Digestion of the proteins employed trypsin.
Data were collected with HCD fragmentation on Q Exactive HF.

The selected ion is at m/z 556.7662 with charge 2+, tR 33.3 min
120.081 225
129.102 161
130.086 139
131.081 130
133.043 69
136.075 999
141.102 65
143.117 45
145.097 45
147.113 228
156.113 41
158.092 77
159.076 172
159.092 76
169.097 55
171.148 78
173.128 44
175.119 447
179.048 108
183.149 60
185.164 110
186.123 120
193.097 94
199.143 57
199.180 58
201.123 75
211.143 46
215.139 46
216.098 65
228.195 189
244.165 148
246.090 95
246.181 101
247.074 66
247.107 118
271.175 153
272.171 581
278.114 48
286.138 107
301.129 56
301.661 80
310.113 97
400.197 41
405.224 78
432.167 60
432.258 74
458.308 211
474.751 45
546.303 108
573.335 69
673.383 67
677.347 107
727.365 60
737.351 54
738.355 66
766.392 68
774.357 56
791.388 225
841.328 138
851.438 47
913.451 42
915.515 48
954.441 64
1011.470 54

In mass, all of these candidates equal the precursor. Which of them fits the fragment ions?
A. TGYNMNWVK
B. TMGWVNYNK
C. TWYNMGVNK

A. Series b and y, matched ions: 9 for A, 2 for B and 2 for C.

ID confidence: 99%
Fragment matches: y1 +K = 147.113, y2 +V = 246.181, y3 +W = 432.258, y4 +N = 546.303, y5 +M = 677.347, y6 +N = 791.388, y7 +Y = 954.441, y8 +G = 1011.470, b2 +TG = 159.076, y1-H2O = 129.102, y1-NH3 = 130.086, y6-NH3 = 774.357, a2 = 131.081, int(NWV) = 400.197, int(MNW) = 432.167, Y immonium = 136.075, W immonium = 159.092